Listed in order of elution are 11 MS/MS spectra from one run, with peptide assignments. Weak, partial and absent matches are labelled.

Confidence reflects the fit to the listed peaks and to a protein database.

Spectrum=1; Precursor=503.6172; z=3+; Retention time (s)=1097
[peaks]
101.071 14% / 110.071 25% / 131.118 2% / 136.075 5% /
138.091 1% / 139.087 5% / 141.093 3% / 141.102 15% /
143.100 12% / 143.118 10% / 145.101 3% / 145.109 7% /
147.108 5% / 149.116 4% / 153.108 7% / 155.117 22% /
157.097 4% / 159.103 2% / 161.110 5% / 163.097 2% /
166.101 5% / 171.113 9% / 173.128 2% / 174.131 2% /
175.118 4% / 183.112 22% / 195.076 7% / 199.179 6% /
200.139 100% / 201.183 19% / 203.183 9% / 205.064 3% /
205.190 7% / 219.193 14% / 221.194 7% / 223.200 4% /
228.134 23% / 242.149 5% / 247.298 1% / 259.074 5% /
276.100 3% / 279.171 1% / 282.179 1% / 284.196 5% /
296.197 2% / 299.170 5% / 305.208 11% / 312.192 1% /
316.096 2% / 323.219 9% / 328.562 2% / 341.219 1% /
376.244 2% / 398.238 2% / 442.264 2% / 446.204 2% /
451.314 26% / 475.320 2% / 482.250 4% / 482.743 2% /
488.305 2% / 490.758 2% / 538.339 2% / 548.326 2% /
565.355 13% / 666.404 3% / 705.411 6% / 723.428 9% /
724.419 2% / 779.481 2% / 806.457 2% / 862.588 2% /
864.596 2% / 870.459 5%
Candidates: {"NIIGLQM[Oxidation]GTNK[iTRAQ8plex]": "99%"}
Mods: oxidation on M7 and an iTRAQ 8-plex tag on K11 | Precursor error: -2.5 ppm | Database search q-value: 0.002
Peaks accounted for: a2 at 200.139, y1 at 451.314, b2 at 228.134, imm(Q) at 101.071, y2 at 565.355, whole tag at 305.208, y4 at 723.428, y4-H2O at 705.411, int IIG at 284.196, y5 at 870.459, int GLQ at 299.170, y3 at 666.404, b4 at 398.238, y6-H2O^2 at 490.758, y2-NH3 at 548.326, int GLQM[Oxidation] at 446.204, b3 at 341.219

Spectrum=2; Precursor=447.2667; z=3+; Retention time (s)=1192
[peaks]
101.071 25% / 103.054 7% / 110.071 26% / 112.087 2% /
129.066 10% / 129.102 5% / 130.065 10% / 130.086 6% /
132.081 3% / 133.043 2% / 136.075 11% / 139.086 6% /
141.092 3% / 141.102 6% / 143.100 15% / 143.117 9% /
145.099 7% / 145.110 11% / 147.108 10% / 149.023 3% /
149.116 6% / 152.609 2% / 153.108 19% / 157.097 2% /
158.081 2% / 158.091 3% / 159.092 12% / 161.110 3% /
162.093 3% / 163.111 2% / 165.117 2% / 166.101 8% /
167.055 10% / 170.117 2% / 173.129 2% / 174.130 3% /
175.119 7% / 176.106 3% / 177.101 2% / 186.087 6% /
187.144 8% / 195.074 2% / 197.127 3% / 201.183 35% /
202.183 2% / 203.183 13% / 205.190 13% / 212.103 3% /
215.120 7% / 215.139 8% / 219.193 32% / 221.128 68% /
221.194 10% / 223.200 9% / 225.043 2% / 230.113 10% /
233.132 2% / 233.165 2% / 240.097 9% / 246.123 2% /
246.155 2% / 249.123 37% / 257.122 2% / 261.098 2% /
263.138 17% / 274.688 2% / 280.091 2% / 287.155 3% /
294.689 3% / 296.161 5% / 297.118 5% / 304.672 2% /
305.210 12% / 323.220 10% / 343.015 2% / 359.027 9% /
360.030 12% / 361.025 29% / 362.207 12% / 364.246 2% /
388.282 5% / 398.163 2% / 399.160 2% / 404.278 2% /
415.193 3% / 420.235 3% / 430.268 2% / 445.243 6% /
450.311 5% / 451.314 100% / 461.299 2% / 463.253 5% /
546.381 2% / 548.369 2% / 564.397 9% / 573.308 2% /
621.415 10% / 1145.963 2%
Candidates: {"TFITQQGIK[iTRAQ8plex]": "99%"}
Mods: an iTRAQ 8-plex tag on K9 | Precursor error: -2.3 ppm | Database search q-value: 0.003
Peaks accounted for: y1 at 451.314, a2 at 221.128, b2 at 249.123, imm(Q) at 101.071, b3 at 362.207, whole tag at 305.210, y3 at 621.415, y2 at 564.397, b4-H2O at 445.243, b4 at 463.253, int TQQG at 415.193, b5-H2O at 573.308

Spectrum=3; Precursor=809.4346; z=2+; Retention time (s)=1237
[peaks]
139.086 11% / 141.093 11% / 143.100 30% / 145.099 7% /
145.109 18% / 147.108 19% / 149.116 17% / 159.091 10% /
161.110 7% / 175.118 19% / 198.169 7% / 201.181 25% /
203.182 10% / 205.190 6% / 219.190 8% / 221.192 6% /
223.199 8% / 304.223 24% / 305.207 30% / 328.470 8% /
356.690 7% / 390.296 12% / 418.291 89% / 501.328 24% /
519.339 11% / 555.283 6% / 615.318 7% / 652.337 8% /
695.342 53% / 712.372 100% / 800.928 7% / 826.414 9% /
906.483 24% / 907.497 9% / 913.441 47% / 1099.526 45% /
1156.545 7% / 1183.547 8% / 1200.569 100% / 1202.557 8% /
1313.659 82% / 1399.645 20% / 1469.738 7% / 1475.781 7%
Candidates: {"[iTRAQ8plex]-ITWSNPP[Oxidation]AQGAR": "65%", "something unlisted": "35%"}
Peaks accounted for: y11 at 1200.569, y7 at 712.372, b1 at 418.291, y7-NH3 at 695.342, y9 at 913.441, y10 at 1099.526, b2-H2O at 501.328, b5 at 906.483, y1 at 175.118, a1 at 390.296, b2 at 519.339, imm(W) at 159.091, y8 at 826.414, y11-NH3 at 1183.547, p-NH3^2 at 800.928, y7^2 at 356.690, y6 at 615.318

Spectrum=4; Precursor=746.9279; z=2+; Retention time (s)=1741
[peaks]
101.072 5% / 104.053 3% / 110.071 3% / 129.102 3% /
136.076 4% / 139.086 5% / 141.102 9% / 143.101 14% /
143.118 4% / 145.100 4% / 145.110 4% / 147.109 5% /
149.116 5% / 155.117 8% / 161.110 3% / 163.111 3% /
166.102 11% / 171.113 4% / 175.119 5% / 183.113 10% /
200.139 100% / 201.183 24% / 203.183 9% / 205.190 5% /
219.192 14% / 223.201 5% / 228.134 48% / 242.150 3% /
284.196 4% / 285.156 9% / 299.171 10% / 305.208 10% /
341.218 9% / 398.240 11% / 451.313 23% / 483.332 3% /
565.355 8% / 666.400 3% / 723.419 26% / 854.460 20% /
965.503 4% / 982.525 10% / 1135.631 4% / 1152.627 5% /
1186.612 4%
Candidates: {"NIIGLQMGTNK[iTRAQ8plex]": "99%"}
Mods: an iTRAQ 8-plex tag on K11 | Precursor error: +1.8 ppm | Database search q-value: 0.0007
Peaks accounted for: a2 at 200.139, b2 at 228.134, y4 at 723.419, y1 at 451.313, y5 at 854.460, b4 at 398.240, int GLQ at 299.171, y6 at 982.525, whole tag at 305.208, b3 at 341.218, y2 at 565.355, imm(Q) at 101.072, y8 at 1152.627, int IG-CO at 143.118, y6-NH3 at 965.503, int IG at 171.113, int IIG at 284.196, y3 at 666.400, imm(M) at 104.053, int LQ at 242.150

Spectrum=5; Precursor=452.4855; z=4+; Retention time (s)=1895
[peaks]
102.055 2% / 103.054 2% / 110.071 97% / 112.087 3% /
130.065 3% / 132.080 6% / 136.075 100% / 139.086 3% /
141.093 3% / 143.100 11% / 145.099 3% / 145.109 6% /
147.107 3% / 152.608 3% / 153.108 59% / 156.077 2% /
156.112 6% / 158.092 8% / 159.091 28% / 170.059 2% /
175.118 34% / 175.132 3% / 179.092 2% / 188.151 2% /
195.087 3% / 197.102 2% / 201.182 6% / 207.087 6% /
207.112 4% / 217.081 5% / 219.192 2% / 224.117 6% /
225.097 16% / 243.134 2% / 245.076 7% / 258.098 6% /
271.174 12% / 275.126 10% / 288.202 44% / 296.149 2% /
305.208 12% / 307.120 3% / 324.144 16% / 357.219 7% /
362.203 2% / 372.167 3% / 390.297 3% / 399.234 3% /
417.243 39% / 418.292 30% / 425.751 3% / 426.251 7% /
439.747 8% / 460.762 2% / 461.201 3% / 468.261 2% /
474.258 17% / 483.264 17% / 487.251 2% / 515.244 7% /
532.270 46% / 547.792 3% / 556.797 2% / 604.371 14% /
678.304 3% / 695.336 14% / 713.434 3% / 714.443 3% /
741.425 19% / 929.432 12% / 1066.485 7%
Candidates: {"[iTRAQ8plex]-IWHHSFYN[Deamidated]ELR": "99%"}
Mods: an iTRAQ 8-plex tag on the N-terminus and deamidation on N8 | Precursor error: -1.5 ppm | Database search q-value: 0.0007
Peaks accounted for: imm(Y) at 136.075, imm(H) at 110.071, y4 at 532.270, y2 at 288.202, y3 at 417.243, y1 at 175.118, b1 at 418.292, imm(W) at 159.091, b3 at 741.425, b5^2 at 483.264, b5-H2O^2 at 474.258, int HS at 225.097, int WH at 324.144, y5 at 695.336, b2 at 604.371, whole tag at 305.208, y2-NH3 at 271.174, y7 at 929.432, y1-NH3 at 158.092, b4^2 at 439.747, int N[Deamidated]E at 245.076, y4-NH3 at 515.244, y8 at 1066.485, int HS-H2O at 207.087, int N[Deamidated]E-CO at 217.081, y3-H2O at 399.234, int HSF at 372.167, int WHH at 461.201, a3 at 713.434, b6-H2O^2 at 547.792, imm(R-NH3) at 112.087, y5-NH3 at 678.304, a1 at 390.297, b6^2 at 556.797, int HS-CO at 197.102, int WH-CO at 296.149, int EL at 243.134, imm(E) at 102.055

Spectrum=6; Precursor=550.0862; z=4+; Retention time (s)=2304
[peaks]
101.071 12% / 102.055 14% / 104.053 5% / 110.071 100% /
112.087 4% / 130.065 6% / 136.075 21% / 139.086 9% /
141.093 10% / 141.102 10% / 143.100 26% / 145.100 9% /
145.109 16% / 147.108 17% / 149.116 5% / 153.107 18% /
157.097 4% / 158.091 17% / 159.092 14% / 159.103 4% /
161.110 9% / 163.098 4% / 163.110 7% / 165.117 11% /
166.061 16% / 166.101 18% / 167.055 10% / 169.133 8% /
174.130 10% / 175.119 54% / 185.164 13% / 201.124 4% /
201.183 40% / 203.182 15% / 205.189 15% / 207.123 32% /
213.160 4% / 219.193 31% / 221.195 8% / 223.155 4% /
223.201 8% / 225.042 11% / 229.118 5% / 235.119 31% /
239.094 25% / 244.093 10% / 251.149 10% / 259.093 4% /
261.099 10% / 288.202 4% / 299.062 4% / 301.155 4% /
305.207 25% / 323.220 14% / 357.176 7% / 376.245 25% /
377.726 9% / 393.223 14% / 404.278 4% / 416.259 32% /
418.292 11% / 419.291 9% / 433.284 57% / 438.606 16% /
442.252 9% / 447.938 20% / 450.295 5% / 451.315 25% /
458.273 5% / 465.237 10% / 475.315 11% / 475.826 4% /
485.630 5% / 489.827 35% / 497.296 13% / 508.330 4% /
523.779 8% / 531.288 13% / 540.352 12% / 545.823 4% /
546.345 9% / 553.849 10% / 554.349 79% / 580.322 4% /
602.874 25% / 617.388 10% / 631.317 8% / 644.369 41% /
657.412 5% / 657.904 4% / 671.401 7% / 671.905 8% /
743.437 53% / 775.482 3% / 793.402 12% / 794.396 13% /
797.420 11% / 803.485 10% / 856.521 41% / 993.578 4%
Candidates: no confident match

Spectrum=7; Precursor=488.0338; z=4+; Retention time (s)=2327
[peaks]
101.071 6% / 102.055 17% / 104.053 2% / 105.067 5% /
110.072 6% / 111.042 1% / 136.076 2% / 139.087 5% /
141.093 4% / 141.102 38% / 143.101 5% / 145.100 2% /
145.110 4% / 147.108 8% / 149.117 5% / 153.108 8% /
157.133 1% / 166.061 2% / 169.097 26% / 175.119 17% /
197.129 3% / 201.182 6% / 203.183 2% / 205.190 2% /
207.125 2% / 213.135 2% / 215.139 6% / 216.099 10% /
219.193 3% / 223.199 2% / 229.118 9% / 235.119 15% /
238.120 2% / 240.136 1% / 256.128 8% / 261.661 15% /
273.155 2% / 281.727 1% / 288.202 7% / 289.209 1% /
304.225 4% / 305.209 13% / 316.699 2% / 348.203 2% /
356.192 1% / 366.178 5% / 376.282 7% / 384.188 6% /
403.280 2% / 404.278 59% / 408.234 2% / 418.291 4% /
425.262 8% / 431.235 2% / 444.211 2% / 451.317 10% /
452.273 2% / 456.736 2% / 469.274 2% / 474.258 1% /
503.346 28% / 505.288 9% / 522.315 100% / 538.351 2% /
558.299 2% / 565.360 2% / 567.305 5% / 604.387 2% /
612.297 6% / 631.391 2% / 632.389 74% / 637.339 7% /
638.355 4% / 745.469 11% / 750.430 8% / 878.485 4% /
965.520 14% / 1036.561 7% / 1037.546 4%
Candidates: {"[iTRAQ8plex]-VVEIAPAAHLDP[Oxidation]QLR": "30%", "[iTRAQ8plex]-VVEIAP[Oxidation]AAHLDPQLR": "20%", "[iTRAQ8plex]-VVEIAPAAH[Oxidation]LDPQLR": "15%", "something unlisted": "35%"}
The fragments leave the site open.
Peaks accounted for under the best match: b3 at 632.389, b1 at 404.278, b2 at 503.346, y1 at 175.119, imm(E) at 102.055, y8 at 965.520, whole tag at 305.209, b4 at 745.469, y9 at 1036.561, y2 at 288.202, a1 at 376.282, imm(H) at 110.072, imm(Q) at 101.071, y10^2 at 567.305, int HLD at 366.178, a3 at 604.387, y10-H2O^2 at 558.299, y8-H2O^2 at 474.258, int APA at 240.136

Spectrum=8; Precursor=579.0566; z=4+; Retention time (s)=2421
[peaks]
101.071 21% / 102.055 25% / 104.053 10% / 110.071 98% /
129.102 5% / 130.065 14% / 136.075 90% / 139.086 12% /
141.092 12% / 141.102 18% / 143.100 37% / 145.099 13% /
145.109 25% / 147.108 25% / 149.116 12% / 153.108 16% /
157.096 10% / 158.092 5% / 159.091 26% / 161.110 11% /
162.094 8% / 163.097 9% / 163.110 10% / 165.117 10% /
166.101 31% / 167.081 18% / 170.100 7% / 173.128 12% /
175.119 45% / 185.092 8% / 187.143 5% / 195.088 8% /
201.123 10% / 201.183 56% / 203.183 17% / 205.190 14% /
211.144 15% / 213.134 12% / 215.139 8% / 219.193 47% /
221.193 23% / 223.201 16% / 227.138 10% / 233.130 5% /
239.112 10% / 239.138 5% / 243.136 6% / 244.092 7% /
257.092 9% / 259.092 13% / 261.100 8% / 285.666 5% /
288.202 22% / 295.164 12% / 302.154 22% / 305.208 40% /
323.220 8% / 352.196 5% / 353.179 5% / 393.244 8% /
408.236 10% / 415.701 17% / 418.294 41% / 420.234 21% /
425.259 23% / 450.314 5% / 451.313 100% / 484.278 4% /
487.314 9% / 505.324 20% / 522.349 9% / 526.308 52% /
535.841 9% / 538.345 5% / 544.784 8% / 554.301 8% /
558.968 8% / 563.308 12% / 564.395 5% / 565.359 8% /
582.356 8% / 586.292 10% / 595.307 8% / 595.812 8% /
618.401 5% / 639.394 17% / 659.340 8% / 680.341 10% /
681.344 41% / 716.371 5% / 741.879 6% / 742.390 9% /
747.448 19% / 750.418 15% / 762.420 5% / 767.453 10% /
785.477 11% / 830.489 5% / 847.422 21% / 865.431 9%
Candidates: not identified

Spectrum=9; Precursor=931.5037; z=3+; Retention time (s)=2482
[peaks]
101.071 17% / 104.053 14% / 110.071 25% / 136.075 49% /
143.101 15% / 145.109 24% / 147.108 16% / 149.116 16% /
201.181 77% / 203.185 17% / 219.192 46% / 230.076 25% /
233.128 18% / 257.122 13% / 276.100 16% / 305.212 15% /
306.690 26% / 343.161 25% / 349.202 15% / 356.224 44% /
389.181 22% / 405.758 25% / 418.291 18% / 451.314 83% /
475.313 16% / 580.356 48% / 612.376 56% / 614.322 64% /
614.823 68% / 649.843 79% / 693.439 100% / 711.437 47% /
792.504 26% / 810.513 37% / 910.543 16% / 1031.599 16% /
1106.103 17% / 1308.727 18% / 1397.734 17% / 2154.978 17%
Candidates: {"[iTRAQ8plex]-LGHVVMGNN[Deamidated]AVSPYQQVIEK[iTRAQ8plex]": "50%", "[iTRAQ8plex]-LGHVVMGN[Deamidated]NAVSPYQQVIEK[iTRAQ8plex]": "35%"}
The fragments leave the site open.
Peaks accounted for under the best match: y3 at 693.439, y1 at 451.314, b10^2 at 649.843, b9^2 isotope at 614.823, b9^2 at 614.322, b3 at 612.376, imm(Y) at 136.075, y2 at 580.356, b4 at 711.437, b4^2 at 356.224, b5 at 810.513, y4 at 792.504, b3^2 at 306.690, int NN[Deamidated] at 230.076, b5^2 at 405.758, imm(H) at 110.071, int PYQ at 389.181, y8 at 1308.727, b1 at 418.291, b11 at 1397.734, imm(Q) at 101.071, y6-NH3 at 1031.599, b2 at 475.313, whole tag at 305.212, imm(M) at 104.053, int QQ at 257.122

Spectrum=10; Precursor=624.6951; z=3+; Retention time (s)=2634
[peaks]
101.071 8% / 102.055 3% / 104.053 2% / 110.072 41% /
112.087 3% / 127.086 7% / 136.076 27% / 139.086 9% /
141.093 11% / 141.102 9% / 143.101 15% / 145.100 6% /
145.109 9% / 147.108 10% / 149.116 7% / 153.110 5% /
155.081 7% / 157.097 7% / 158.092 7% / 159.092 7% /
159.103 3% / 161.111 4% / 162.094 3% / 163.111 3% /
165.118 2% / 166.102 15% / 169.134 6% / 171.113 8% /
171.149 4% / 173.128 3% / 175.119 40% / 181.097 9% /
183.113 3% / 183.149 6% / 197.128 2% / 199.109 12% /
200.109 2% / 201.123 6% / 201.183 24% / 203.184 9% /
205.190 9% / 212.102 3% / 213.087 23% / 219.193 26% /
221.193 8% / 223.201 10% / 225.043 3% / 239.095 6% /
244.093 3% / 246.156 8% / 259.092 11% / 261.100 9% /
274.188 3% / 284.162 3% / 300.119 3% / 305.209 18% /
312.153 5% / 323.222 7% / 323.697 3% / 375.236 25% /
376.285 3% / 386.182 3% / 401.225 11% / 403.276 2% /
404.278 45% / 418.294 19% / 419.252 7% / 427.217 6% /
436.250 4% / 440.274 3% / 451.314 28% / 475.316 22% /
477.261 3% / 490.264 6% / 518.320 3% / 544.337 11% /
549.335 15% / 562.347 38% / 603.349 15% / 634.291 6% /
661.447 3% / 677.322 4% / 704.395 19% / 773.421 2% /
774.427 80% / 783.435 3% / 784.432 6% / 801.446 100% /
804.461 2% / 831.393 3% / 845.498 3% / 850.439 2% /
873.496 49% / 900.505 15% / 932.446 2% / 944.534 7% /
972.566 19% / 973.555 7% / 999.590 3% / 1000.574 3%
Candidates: no reliable match

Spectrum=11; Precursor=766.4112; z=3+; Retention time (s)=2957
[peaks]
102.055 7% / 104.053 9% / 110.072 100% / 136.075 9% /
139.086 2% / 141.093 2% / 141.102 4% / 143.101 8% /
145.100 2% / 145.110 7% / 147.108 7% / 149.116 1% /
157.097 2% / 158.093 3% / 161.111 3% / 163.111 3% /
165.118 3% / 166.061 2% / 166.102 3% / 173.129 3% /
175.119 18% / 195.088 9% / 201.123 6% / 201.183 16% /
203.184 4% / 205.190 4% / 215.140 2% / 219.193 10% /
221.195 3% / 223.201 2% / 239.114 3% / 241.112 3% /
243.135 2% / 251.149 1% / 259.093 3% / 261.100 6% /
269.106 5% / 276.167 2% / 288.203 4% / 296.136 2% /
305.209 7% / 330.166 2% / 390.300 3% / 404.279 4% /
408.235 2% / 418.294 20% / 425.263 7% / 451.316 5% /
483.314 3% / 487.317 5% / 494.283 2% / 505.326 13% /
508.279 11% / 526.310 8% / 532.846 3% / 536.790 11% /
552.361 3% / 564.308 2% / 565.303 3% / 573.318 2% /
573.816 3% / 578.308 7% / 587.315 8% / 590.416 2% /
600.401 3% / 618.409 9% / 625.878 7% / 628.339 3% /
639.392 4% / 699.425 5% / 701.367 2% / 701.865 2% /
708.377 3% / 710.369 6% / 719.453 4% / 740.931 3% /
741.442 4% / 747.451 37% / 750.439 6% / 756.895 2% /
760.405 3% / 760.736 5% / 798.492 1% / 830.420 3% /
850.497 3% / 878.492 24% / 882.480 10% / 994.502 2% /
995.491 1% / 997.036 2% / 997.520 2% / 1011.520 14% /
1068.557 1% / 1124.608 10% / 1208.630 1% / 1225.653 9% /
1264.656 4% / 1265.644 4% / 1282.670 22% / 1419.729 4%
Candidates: no confident match

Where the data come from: Proteolysis was carried out with trypsin. The instrument in this experiment was Q Exactive.